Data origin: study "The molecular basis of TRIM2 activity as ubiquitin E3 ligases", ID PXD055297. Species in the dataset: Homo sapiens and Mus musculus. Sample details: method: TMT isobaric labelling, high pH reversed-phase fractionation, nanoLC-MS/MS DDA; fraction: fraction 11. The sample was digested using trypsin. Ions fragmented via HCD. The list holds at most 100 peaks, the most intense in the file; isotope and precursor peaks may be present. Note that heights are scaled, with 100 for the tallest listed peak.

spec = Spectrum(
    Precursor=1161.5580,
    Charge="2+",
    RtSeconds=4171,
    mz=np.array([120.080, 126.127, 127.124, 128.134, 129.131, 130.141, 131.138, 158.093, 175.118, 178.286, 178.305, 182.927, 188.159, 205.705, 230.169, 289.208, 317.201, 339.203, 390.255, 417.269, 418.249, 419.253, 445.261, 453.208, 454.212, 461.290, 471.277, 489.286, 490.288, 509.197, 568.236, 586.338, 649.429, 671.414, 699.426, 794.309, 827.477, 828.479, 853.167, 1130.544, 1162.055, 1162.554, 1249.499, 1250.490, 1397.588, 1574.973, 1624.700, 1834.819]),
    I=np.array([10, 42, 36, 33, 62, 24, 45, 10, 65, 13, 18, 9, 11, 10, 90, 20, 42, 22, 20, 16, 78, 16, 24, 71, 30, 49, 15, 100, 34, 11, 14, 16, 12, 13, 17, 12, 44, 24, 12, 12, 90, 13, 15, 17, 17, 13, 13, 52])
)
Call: [+229.1629]-STAPIQVFSTYSNEDYDR
Conf.: very strong, 99%
Other contenders: none close
Calculated monoisotopic mass: 2321.1015 Da; Backbone bonds with an ion: 10 of 17; Observed mass: 2321.101 Da; Order not shown by the fragments: V7-F8, S9-E14, Y16-D17
Fragment matches: imm. F (120.080) | tag reporter (126.127) | tag reporter (127.124) | tag reporter (128.134) | tag reporter (129.131) | tag reporter (130.141) | tag reporter (131.138) | y1-17 (158.093) | y1 (175.118) | whole tag (230.169) | a1 (289.208) | b1 (317.201) | internal PIQ (339.203) | a2 (390.255) | b2 (418.249) | b2 13C (419.253) | y3 (453.208) | y3 13C (454.212) | a3 (461.290) | b3-18 (471.277) | b3 (489.286) | b3 13C (490.288) | y4 (568.236) | b4 (586.338) | b5 (699.426) | b6 (827.477) | b6 13C (828.479) | y10 (1249.499)